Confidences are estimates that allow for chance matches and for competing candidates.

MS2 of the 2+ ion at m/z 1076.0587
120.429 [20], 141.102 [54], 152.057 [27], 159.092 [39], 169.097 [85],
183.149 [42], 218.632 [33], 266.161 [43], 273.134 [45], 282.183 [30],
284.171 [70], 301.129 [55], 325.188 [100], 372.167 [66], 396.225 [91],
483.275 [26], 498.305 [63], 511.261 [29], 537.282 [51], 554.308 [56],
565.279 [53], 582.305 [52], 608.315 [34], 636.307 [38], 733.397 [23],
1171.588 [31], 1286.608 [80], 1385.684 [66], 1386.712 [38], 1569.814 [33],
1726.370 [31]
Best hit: APINWAIVN[Deamidated]GETETGVTLHK (confidence 90%)
Molecular formula: C96H151N25O31; Precursor mass error: +1.0 ppm; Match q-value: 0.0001; From protein: Bifunctional polymyxin resistance protein ArnA (arnA, B4ETL7); Residues: 115-134; Organism: Proteus mirabilis; Neutral mass: 2150.103 Da; Stretches of unproven order: A1-P2, A6-I7, G10-V16, T17-L18, H19-K20
Fragment matches: int. PIN = 325.188 | b4 = 396.225 | b2 = 169.097 | y12 = 1286.608 | y2 = 284.171 | y13 = 1385.684 | int. NWA = 372.167 | y4 = 498.305 | a5 = 554.308 | int. NW = 301.129 | a2 = 141.102 | b5-NH3 = 565.279 | b5 = 582.305 | int. NW-CO = 273.134 | y2-H2O = 266.161 | W immonium = 159.092 | b6-NH3 = 636.307 | y15 = 1569.814 | y11 = 1171.588 | b3 = 282.183

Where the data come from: Organisms in this study: Candida albicans and Proteus mirabilis HI4320. Sample conditions: strain: HI4320; medium: KBM cell culture medium; treatment: none (unconditioned medium); time: 5 h. The sample was digested using trypsin. Instrument = Q Exactive HF.